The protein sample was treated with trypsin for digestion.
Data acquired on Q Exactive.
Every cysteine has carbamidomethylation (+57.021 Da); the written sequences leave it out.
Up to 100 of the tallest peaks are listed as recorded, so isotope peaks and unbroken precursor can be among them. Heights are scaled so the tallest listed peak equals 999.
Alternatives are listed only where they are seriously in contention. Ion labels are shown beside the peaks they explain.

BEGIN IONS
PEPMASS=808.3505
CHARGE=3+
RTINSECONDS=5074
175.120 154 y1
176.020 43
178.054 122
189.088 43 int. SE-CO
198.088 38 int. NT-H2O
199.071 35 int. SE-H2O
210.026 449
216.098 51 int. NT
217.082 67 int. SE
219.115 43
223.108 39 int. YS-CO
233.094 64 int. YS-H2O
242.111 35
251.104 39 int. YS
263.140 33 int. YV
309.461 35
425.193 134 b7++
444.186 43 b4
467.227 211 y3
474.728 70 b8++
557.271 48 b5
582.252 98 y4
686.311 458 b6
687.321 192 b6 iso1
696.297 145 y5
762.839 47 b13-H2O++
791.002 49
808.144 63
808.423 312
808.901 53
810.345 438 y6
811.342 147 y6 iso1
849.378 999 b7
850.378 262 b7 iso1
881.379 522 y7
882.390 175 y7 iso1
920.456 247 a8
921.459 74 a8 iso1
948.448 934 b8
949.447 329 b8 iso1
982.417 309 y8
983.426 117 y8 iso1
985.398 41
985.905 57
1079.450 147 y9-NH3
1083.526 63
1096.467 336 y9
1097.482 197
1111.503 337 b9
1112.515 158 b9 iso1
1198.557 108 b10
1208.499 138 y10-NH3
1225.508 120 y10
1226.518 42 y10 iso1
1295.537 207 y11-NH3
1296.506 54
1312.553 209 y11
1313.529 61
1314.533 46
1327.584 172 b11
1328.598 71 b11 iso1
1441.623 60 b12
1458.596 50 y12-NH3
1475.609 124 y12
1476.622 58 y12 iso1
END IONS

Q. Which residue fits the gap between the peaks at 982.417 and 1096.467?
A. For a gap of 114.050, the match is asparagine (N), with residue mass 114.043.

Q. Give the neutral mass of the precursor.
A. First m/z − 1.00728, then × 3: 2422.030 Da.

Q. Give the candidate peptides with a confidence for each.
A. DRGDIEYVYSENTANNDYER (prob. 99%)